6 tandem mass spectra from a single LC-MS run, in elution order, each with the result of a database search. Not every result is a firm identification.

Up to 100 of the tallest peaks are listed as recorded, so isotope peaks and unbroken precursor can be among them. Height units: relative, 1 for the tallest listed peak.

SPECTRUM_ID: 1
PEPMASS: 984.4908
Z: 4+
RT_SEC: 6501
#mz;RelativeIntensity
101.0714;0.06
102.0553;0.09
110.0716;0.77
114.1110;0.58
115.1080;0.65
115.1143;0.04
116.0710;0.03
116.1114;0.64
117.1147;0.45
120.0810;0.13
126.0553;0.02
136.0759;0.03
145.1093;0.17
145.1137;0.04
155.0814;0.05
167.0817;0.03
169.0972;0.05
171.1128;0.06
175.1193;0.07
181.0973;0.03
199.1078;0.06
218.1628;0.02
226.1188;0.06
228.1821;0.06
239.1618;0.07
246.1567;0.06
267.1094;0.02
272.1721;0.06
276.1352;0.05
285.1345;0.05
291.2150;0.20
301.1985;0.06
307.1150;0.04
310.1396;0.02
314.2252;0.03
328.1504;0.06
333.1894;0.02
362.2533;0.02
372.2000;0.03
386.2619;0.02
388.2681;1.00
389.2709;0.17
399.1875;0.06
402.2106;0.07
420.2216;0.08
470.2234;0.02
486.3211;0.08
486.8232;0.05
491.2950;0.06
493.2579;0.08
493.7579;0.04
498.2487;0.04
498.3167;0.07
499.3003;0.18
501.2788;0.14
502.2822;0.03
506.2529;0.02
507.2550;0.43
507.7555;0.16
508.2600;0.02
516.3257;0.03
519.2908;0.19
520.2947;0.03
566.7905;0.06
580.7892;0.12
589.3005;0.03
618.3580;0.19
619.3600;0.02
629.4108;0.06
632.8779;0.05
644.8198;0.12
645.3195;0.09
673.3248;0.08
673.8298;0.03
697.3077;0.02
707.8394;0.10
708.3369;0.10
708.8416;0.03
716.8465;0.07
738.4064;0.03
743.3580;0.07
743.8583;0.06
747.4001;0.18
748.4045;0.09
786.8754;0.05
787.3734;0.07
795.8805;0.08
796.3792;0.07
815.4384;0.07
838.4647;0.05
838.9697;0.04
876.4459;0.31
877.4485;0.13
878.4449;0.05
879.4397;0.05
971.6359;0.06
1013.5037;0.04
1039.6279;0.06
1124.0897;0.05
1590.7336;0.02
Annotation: 291.2150 = y1 +K(itraq4), 388.2681 = y2 +P, 516.3257 = y3 +Q, 629.4108 = y4 +I, 1039.6279 = y8, 493.2579 = y11 3+ +DRS(ph), 246.1567 = b1 +(itraq4)-T, 333.1894 = b2 +S, 420.2216 = b3 +S, 519.2908 = b4 +V, 618.3580 = b5 +V, 747.4001 = b6 +E, 876.4459 = b7 +E, 1013.5037 = b8 +H, 507.2550 = b8 2+, 580.7892 = b9 2+ +F, 644.8198 = b10 2+ +Q, 673.3248 = b11 2+ +G, 716.8465 = b12 2+ +S, 795.8805 = b14 2+ +AS, 498.3167 = y3-H2O, 499.3003 = y3-NH3, 632.8779 = y10-H3PO4 2+, 838.4647 = y15-H3PO4 2+, 402.2106 = b3-H2O, 501.2788 = b4-H2O, 498.2487 = b8-H2O 2+, 707.8394 = b12-H2O 2+, 743.3580 = b13-H2O 2+, 786.8754 = b14-H2O 2+, 787.3734 = b14-NH3 2+, 218.1628 = a1, 491.2950 = a4, 169.0972 = PA internal, 171.1128 = PT-CO internal, 181.0973 = PT-H2O internal, 199.1078 = PT internal, 226.1188 = QP internal, 267.1094 = EH internal, 276.1352 = FQ internal, 285.1345 = HF internal, 310.1396 = PTE-H2O internal, 328.1504 = PTE internal, 399.1875 = PTEA internal, 470.2234 = PTEAA internal, 101.0714 = Q immonium, 102.0553 = E immonium, 110.0716 = H immonium, 120.0810 = F immonium, 145.1093 = tag ion, 114.1110 = tag reporter, 115.1080 = tag reporter, 115.1143 = tag reporter, 116.1114 = tag reporter, 117.1147 = tag reporter, 389.2709 = y2 M+1, 502.2822 = b4-H2O M+1, 507.7555 = b8 2+ M+1, 508.2600 = b8 2+ M+2, 520.2947 = b4 M+1, 619.3600 = b5 M+1, 645.3195 = b10 2+ M+1, 673.8298 = b11 2+ M+1, 708.3369 = b12-H2O 2+ M+1, 708.8416 = b12-H2O 2+ M+2, 743.8583 = b13-H2O 2+ M+1, 748.4045 = b6 M+1, 796.3792 = b14 2+ M+1, 838.9697 = y15-H3PO4 2+ M+1, 877.4485 = b7 M+1, 878.4449 = b7 M+2
Plausible peptides:
- (itraq4)-TSSVVEEHFQGSASPTEAATPAAGDRS(ph)PALEIQPK(itraq4) as its M+1 isotope, probability 0.95
Formula: C160[13C]6H266N45[15N]2O61P
From protein: Zinc finger ZZ-type and EF-hand domain-containing protein 1 (Zzef1, Q5SSH7)
Residues: 1462-1496

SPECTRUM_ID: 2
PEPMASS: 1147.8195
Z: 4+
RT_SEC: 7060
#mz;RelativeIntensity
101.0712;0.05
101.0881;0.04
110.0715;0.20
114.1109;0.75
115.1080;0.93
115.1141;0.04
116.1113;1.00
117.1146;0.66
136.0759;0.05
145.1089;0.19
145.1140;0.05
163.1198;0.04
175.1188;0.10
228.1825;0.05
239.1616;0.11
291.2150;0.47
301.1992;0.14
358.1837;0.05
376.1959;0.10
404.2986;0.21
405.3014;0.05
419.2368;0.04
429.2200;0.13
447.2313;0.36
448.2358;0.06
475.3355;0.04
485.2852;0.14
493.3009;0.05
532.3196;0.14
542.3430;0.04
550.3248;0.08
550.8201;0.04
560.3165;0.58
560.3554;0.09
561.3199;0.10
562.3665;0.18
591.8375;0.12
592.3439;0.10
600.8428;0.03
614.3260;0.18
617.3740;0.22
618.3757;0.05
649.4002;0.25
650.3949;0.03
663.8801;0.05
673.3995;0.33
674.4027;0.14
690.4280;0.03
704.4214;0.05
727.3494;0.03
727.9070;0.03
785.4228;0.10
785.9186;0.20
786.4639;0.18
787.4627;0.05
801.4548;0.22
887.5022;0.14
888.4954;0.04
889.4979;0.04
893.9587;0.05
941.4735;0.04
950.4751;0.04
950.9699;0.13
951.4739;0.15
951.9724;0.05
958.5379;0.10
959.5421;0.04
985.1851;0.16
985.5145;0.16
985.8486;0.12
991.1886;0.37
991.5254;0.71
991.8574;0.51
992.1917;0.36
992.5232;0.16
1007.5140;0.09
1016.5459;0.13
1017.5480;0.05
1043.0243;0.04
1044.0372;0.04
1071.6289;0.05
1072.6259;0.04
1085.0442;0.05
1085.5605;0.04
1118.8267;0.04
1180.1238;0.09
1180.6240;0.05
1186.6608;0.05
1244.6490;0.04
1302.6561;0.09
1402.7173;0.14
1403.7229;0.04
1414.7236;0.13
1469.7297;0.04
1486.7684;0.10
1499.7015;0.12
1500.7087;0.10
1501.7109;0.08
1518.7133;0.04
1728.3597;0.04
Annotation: 291.2150 = y1 +K(itraq4), 404.2986 = y2 +L, 475.3355 = y3 +A, 562.3665 = y4 +S, 649.4002 = y5 +S, 786.4639 = y6 +H, 887.5022 = y7 +T, 958.5379 = y8 +A, 1071.6289 = y9 +L, 1186.6608 = y10 +D, 1402.7173 = y12 +SE, 1180.1238 = y19 2+, 1244.6490 = y20 2+ +E, 1486.7684 = y23 2+ +PK(itraq4)D, 376.1959 = b3 +(itraq4)-SGS, 447.2313 = b4 +A, 560.3165 = b5 +L, 673.3995 = b6 +L, 801.4548 = b7 +Q, 1016.5459 = b9 +SQ, 358.1837 = b3-H2O, 429.2200 = b4-H2O, 1085.5605 = b10-H3PO4, 419.2368 = a4, 532.3196 = a5, 485.2852 = DPK(itraq4) internal, 614.3260 = EDPK(itraq4) internal, 101.0712 = Q immonium, 110.0715 = H immonium, 145.1089 = tag ion, 114.1109 = tag reporter, 115.1080 = tag reporter, 115.1141 = tag reporter, 116.1113 = tag reporter, 117.1146 = tag reporter, 405.3014 = y2 M+1, 448.2358 = b4 M+1, 561.3199 = b5 M+1, 674.4027 = b6 M+1, 787.4627 = y6 M+1, 959.5421 = y8 M+1, 1017.5480 = b9 M+1, 1072.6259 = y9 M+1, 1180.6240 = y19 2+ M+1, 1403.7229 = y12 M+1
Plausible peptides:
- (itraq4)-SGSALLQSQS(ph)STEDPK(itraq4)DEPTELK(itraq4)Q(deam)DSEDLATHSSALK(itraq4) as its M+1 isotope, probability 0.25
- (itraq4)-SGSALLQSQS(ph)STEDPK(itraq4)DEPTELK(itraq4)QDSEDLATHSSALK(itraq4) as its M+2 isotope, probability 0.20
- (itraq4)-SGSALLQSQSS(ph)TEDPK(itraq4)DEPTELK(itraq4)QDSEDLATHSSALK(itraq4) as its M+2 isotope, probability 0.15
- (itraq4)-SGSALLQSQSST(ph)EDPK(itraq4)DEPTELK(itraq4)QDSEDLATHSSALK(itraq4) as its M+2 isotope, probability 0.15
- another sequence or form, probability 0.25

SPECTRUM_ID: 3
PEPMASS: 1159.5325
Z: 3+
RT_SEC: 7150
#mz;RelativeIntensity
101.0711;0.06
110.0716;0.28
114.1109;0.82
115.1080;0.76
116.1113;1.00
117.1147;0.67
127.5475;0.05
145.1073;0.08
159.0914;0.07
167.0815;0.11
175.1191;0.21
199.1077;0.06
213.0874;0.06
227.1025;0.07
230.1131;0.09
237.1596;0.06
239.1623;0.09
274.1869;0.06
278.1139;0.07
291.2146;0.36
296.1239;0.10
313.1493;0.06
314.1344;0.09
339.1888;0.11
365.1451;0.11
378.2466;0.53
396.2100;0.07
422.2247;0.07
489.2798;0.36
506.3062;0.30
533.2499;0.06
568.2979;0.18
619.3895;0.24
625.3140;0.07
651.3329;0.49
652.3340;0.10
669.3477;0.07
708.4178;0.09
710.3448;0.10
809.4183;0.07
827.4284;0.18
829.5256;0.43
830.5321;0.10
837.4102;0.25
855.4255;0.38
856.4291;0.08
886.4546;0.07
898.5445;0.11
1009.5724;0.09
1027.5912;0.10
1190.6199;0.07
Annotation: 291.2146 = y1 +K(itraq4), 378.2466 = y2 +S, 506.3062 = y3 +Q, 619.3895 = y4 +L, 829.5256 = y6 +PL, 339.1888 = b2 +(itraq4)-GH, 568.2979 = b4 +TQ, 669.3477 = b5 +T, 855.4255 = b6 +W, 274.1869 = y1-NH3, 489.2798 = y3-NH3, 898.5445 = y7-H3PO4, 1027.5912 = y8-H3PO4, 422.2247 = b3-H2O, 651.3329 = b5-H2O, 837.4102 = b6-H2O, 827.4284 = a6, 199.1077 = PE-CO internal, 213.0874 = PD internal, 227.1025 = PE internal, 230.1131 = TQ internal, 296.1239 = PDT-H2O internal, 314.1344 = PDT internal, 101.0711 = Q immonium, 110.0716 = H immonium, 159.0914 = W immonium, 114.1109 = tag reporter, 115.1080 = tag reporter, 116.1113 = tag reporter, 117.1147 = tag reporter, 652.3340 = b5-H2O M+1, 830.5321 = y6 M+1, 856.4291 = b6 M+1
Plausible peptides:
- (itraq4)-GHTQTWPDTSS(ph)PEVM(ox)QTQVES(ph)PLLQSK(itraq4) as its M+1 isotope, probability 0.55
- (itraq4)-GHTQTWPDTS(ph)SPEVM(ox)QTQVES(ph)PLLQSK(itraq4) as its M+1 isotope, probability 0.15
- (itraq4)-GHTQTWPDT(ph)SSPEVM(ox)QTQVES(ph)PLLQSK(itraq4) as its M+1 isotope, probability 0.10
- (itraq4)-GHTQTWPDTSSPEVM(ox)QT(ph)QVES(ph)PLLQSK(itraq4) as its M+1 isotope, probability 0.05
From protein: Serine/arginine repetitive matrix protein 2 (Srrm2, Q8BTI8)
Residues: 1028-1054

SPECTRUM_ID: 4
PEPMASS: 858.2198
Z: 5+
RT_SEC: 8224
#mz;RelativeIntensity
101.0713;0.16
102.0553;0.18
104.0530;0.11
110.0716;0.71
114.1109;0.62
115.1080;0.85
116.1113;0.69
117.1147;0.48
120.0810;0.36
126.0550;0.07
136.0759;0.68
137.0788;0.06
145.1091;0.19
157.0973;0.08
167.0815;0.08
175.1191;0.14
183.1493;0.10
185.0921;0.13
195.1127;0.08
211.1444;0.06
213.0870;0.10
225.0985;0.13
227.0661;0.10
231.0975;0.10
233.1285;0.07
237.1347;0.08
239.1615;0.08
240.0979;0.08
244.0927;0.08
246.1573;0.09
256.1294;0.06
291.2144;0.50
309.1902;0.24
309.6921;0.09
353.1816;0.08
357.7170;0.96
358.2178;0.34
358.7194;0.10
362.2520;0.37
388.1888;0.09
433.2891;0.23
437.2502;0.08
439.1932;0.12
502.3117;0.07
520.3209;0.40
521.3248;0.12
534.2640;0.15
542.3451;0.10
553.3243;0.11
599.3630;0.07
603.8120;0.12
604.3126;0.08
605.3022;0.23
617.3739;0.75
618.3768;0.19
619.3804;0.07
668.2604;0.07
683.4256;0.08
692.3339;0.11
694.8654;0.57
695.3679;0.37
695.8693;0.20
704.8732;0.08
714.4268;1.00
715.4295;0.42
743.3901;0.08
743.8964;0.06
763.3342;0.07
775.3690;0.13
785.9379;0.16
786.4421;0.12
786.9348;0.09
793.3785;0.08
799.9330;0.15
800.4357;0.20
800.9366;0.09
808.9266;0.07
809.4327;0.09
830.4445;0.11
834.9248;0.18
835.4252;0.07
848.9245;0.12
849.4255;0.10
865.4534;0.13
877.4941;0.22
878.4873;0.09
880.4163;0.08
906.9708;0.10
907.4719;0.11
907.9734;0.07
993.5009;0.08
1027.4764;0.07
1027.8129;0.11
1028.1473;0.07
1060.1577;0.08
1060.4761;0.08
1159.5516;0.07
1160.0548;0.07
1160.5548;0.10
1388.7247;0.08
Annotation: 291.2144 = y1 +K(itraq4), 362.2520 = y2 +A, 433.2891 = y3 +A, 520.3209 = y4 +S, 617.3739 = y5 +P, 309.1902 = y5 2+, 714.4268 = y6 +P, 357.7170 = y6 2+, 877.4941 = y7 +Y, 246.1573 = b1 +(itraq4)-T, 534.2640 = b4 +SSN, 605.3022 = b5 +A, 692.3339 = b6 +S, 793.3785 = b7 +T, 993.5009 = b9 +IS, 603.8120 = b11 2+ +GR, 848.9245 = b15 2+, 502.3117 = y4-H2O, 599.3630 = y5-H2O, 775.3690 = b7-H2O, 1388.7247 = b13-H3PO4, 694.8654 = b13-H3PO4 2+, 743.3901 = b14-H3PO4 2+, 799.9330 = b15-H3PO4 2+, 865.4534 = b16-H3PO4 2+, 1159.5516 = b21-H3PO4 2+, 157.0973 = PS-CO internal, 167.0815 = PS-H2O internal, 183.1493 = PI-CO internal, 185.0921 = PS internal, 195.1127 = PP internal, 211.1444 = PI internal, 213.0870 = TE-H2O internal, 225.0985 = HS internal, 231.0975 = TE internal, 237.1347 = VH internal, 244.0927 = QD internal, 256.1294 = PSA internal, 353.1816 = PPSA internal, 437.2502 = VHSL internal, 439.1932 = DVHS internal, 101.0713 = Q immonium, 102.0553 = E immonium, 104.0530 = M immonium, 110.0716 = H immonium, 136.0759 = Y immonium, 145.1091 = tag ion, 114.1109 = tag reporter, 115.1080 = tag reporter, 116.1113 = tag reporter, 117.1147 = tag reporter, 137.0788 = Y immonium M+1, 309.6921 = y5 2+ M+1, 358.2178 = y6 2+ M+1, 358.7194 = y6 2+ M+2, 521.3248 = y4 M+1, 604.3126 = b11 2+ M+1, 618.3768 = y5 M+1, 619.3804 = y5 M+2, 695.3679 = b13-H3PO4 2+ M+1, 695.8693 = b13-H3PO4 2+ M+2, 715.4295 = y6 M+1, 743.8964 = b14-H3PO4 2+ M+1, 800.4357 = b15-H3PO4 2+ M+1, 800.9366 = b15-H3PO4 2+ M+2, 849.4255 = b15 2+ M+1, 1160.0548 = b21-H3PO4 2+ M+1, 1160.5548 = b21-H3PO4 2+ M+2
Plausible peptides:
- (itraq4)-TSSNASTISGRLS(ph)PIMTEQDDLGDGDVHSLVYPPSAAK(itraq4) as its M+2 isotope, probability 0.99
Formula: C173[13C]6H291N48[15N]2O67PS
From protein: Forkhead box protein O1 (Foxo1, Q9R1E0)
Residues: 314-351

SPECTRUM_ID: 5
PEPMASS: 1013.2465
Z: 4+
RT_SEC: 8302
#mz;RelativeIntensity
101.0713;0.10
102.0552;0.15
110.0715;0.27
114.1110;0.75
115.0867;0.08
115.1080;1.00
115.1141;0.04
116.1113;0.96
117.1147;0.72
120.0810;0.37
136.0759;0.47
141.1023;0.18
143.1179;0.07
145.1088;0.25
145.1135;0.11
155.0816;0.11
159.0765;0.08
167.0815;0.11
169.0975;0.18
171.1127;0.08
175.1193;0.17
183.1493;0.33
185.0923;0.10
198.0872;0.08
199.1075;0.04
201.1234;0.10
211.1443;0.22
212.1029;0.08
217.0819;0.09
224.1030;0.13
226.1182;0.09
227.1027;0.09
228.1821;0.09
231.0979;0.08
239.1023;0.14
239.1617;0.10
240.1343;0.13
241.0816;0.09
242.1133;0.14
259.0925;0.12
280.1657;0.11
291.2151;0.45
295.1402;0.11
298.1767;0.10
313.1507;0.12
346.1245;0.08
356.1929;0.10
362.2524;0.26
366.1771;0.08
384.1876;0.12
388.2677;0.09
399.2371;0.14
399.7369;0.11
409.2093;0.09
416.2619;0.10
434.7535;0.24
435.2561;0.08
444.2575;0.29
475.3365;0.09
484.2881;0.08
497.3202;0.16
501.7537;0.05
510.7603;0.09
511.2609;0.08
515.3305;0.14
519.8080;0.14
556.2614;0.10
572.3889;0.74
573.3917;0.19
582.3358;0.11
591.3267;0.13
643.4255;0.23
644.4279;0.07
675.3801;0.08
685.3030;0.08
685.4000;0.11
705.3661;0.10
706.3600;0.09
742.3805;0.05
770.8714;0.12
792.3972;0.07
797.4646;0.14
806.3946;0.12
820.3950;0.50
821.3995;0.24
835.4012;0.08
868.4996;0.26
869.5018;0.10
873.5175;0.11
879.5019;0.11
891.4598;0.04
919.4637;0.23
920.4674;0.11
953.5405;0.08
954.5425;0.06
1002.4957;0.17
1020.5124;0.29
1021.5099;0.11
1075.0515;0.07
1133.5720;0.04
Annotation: 291.2151 = y1 +K(itraq4), 362.2524 = y2 +A, 475.3365 = y3 +L, 572.3889 = y4 +P, 643.4255 = y5 +A, 873.5175 = y7 +TE, 444.2575 = b3 +(itraq4)-VAE, 591.3267 = b4 +F, 705.3661 = b5 +N, 820.3950 = b6 +N(deam), 919.4637 = b7 +V, 1075.0515 = y18-NH3 2+, 1002.4957 = b8-H3PO4, 416.2619 = a3, 792.3972 = a6, 280.1657 = PLS-H2O internal, 298.1767 = PLS internal, 346.1245 = SEE internal, 556.2614 = PLSEE internal, 685.3030 = PLSEEE internal, 102.0552 = E immonium, 120.0810 = F immonium, 145.1088 = tag ion, 114.1110 = tag reporter, 115.1080 = tag reporter, 115.1141 = tag reporter, 116.1113 = tag reporter, 117.1147 = tag reporter, 573.3917 = y4 M+1, 644.4279 = y5 M+1, 821.3995 = b6 M+1, 920.4674 = b7 M+1
Plausible peptides:
- (itraq4)-VAEFNN(deam)VT(ph)PLSEEEVTSVK(itraq4)DM(ox)SPSAETEAPLAK(itraq4) as its M+1 isotope, probability 0.65
- (itraq4)-VAEFN(deam)NVT(ph)PLSEEEVTSVK(itraq4)DM(ox)SPSAETEAPLAK(itraq4) as its M+1 isotope, probability 0.25
From protein: Microtubule-associated protein 4 (Map4, P27546)
Residues: 496-528

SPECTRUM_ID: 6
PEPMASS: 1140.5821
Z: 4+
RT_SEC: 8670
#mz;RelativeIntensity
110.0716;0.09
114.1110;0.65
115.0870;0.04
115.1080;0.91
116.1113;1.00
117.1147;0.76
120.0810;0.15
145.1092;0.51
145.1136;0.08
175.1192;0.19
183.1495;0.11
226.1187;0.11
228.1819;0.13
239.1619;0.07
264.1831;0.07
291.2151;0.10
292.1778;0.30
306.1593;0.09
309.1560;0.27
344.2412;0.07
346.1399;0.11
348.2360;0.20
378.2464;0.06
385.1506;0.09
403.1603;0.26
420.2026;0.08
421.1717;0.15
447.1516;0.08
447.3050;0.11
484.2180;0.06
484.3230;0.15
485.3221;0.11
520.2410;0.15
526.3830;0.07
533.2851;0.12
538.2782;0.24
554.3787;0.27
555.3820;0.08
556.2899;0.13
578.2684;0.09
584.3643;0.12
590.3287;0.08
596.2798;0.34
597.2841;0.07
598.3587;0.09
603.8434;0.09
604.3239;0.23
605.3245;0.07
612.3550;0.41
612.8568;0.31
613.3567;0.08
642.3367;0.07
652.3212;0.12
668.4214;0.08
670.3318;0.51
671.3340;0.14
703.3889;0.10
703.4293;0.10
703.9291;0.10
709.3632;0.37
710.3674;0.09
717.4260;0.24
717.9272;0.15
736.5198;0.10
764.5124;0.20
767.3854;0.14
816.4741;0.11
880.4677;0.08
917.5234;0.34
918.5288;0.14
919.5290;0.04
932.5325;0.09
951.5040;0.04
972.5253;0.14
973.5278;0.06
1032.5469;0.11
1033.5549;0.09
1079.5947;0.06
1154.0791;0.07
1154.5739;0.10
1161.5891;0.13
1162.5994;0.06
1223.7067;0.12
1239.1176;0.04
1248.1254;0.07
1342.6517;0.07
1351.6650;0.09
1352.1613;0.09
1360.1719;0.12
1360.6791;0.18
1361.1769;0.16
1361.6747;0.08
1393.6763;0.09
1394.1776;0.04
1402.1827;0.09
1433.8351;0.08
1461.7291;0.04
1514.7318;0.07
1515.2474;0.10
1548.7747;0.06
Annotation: 175.1192 = y1 +R, 306.1593 = y2 +M, 420.2026 = y3 +N, 533.2851 = y4 +L, 604.3239 = y5 +A, 703.3889 = y6 +V, 816.4741 = y7 +I, 917.5234 = y8 +T, 1032.5469 = y9 +D, 1161.5891 = y10 +E, 1461.7291 = y13 +SNV, 1548.7747 = y14 +S, 1154.0791 = y20 2+, 1360.1719 = y24 2+, 292.1778 = b1 +(itraq4)-F, 556.2899 = b3 +YT, 670.3318 = b4 +N, 767.3854 = b5 +P, 880.4677 = b6 +I, 951.5040 = b7 +A, 1223.7067 = b8 +K(itraq4), 612.3550 = b8 2+, 1433.8351 = b10 +PI, 717.4260 = b10 2+, 1351.6650 = y24-NH3 2+, 538.2782 = b3-H2O, 652.3212 = b4-H2O, 603.8434 = b8-NH3 2+, 264.1831 = a1, 642.3367 = a4, 226.1187 = PQ internal, 344.2412 = AK(itraq4) internal, 403.1603 = NNSS internal, 554.3787 = PIAK(itraq4) internal, 764.5124 = PIAK(itraq4)PI internal, 120.0810 = F immonium, 145.1092 = tag ion, 114.1110 = tag reporter, 115.1080 = tag reporter, 116.1113 = tag reporter, 117.1147 = tag reporter, 555.3820 = PIAK(itraq4) internal M+1, 605.3245 = y5 M+1, 612.8568 = b8 2+ M+1, 613.3567 = b8 2+ M+2, 671.3340 = b4 M+1, 717.9272 = b10 2+ M+1, 918.5288 = y8 M+1, 919.5290 = y8 M+2, 1033.5549 = y9 M+1, 1154.5739 = y20 2+ M+1, 1162.5994 = y10 M+1, 1352.1613 = y24-NH3 2+ M+1, 1360.6791 = y24 2+ M+1, 1361.1769 = y24 2+ M+2, 1361.6747 = y24 2+ M+3
Plausible peptides:
- (itraq4)-FYTNPIAK(itraq4)PIPQT(ph)PESVGNK(itraq4)NNSSSNVEDTIVALNMR as its M+1 isotope, probability 0.90
Formula: C187[13C]9H318N52[15N]3O65PS
From protein: Nuclear pore complex protein Nup98-Nup96 (Nup98, Q6PFD9)
Residues: 658-694

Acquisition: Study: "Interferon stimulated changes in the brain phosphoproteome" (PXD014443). The sample material stems from Mus musculus. Experimental condition: material: primary astrocytes; extract: singly phosphorylated peptides; fraction: 2. Digestion of the proteins employed trypsin. For these measurements the instrument was Q Exactive.